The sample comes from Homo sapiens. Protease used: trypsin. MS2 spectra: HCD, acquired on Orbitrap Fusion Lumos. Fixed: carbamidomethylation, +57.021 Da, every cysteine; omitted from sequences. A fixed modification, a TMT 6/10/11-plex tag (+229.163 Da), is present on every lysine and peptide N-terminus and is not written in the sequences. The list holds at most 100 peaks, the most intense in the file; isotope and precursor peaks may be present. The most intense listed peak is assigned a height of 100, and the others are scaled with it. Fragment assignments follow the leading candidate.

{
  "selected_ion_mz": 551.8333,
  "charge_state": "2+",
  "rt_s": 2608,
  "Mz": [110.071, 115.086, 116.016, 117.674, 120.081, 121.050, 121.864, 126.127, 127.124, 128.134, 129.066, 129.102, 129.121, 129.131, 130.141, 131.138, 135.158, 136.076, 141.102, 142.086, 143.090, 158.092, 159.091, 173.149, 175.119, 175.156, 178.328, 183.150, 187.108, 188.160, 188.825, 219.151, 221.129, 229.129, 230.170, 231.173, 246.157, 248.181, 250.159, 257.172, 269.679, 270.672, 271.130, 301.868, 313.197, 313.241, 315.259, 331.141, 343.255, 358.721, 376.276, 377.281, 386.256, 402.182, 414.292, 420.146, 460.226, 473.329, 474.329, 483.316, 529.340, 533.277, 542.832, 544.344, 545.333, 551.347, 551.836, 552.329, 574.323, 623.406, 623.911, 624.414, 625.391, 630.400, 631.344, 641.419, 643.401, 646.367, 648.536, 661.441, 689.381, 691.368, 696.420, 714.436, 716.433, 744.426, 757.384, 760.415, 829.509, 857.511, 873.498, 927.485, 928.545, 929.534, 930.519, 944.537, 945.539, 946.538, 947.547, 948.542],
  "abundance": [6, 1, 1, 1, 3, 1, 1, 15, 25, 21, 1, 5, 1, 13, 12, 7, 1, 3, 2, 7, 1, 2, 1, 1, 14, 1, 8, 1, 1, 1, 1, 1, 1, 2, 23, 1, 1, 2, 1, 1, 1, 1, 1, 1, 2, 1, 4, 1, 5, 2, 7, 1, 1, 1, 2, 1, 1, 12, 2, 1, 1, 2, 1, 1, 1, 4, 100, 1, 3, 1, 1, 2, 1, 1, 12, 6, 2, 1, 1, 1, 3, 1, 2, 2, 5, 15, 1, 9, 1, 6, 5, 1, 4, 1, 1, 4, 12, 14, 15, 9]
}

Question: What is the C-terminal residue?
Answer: Arginine, written R.

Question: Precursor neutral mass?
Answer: The m/z less the proton mass (1.00728), all multiplied by 2, is 1101.652 Da.

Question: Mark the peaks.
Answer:
y1 +R 175.119
y2 +A 246.157
y5 +GII 529.340
y6 +C 689.381
y7 +A 760.415
b1 +L 343.255
b2 +A 414.292
b3 +C 574.323
b4 +G 631.344
b5 +I 744.426
b6 +I 857.511
b7 +A 928.545
y1-NH3 158.092
y2-NH3 229.129
a1 315.259
a5 716.433
parent-H2O++ 542.832
parent++ 551.836
int(ACGI) 402.182
cleaved tag 230.170
reporter ion 126.127
reporter ion 127.124
reporter ion 128.134
reporter ion 129.131
reporter ion 130.141
reporter ion 131.138
cleaved tag iso1 231.173

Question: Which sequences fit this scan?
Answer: LACGIIAR, high, 99%

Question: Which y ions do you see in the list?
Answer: y1, y2, y5, y6 and y7.

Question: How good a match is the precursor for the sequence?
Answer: Taking 551.8338 as the calculated m/z, the error equals -1.0 ppm.